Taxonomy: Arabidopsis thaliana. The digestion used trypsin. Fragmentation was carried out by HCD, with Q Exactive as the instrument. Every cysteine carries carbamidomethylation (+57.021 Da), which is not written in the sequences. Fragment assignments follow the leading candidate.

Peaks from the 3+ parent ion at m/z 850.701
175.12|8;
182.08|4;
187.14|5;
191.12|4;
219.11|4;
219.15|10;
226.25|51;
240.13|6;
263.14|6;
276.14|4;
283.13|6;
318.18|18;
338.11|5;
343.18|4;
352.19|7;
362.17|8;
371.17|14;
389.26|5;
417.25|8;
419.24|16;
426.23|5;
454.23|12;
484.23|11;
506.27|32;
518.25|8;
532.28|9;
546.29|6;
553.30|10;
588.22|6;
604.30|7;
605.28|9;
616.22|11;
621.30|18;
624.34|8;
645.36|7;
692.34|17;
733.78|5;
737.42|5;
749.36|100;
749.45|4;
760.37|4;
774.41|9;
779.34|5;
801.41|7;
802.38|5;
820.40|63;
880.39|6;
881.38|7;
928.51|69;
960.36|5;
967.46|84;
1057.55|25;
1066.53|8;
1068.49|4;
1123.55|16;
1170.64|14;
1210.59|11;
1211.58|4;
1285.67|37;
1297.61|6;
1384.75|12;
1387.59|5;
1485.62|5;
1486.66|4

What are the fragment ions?
y1: 175.12
y3: 419.24
y4: 506.27
y5: 621.30
y6: 692.34
y7: 749.36
y8: 820.40
y9: 967.46
y9++: 484.23
y10: 1066.53
y11: 1123.55
y12: 1210.59
y13: 1297.61
b3: 338.11
b5: 616.22
y8-H2O: 802.38
b3-H3PO4: 240.13
b4-H3PO4: 371.17
b5-H3PO4: 518.25
b6-H3PO4: 605.28
b8-H3PO4: 779.34
b9-H3PO4: 880.39
b9-H2O: 960.36
a5: 588.22
internal-FA-CO: 191.12
internal-FA: 219.11
internal-FAG: 276.14

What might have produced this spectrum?
AVS[Phospho]MFSSSTTSSSSGVFAGADSPFR
Estimated confidence: good
Likely interfering peptide: AVFVDLEPTVIDEVR (2+), giving b3 318.18, b4 417.25, b5 532.28, b6 645.36, b7 774.41, y8 928.51, y9 1057.55, y10 1170.64, y11 1285.67